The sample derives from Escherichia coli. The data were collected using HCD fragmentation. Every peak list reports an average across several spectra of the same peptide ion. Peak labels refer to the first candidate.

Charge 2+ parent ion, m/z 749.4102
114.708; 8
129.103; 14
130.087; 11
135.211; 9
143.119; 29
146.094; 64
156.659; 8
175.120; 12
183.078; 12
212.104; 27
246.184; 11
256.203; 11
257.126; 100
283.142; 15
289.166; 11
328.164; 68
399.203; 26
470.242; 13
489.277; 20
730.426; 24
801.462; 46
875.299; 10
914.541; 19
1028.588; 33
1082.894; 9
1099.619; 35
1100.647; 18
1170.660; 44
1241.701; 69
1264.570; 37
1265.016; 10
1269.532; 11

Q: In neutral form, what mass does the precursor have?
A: 1496.806 Da, from (m/z − 1.00728) × 2.

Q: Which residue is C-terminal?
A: R = arginine.

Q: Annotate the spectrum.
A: {"175.120": "y1", "289.166": "y2", "489.277": "y4", "730.426": "y6", "801.462": "y7", "914.541": "y8", "1028.588": "y9", "1099.619": "y10", "1170.660": "y11", "1241.701": "y12", "257.126": "b2", "328.164": "b3", "399.203": "b4", "470.242": "b5"}

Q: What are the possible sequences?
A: [Carbamidomethyl]-AQAAANIAQLTVNR [0.99]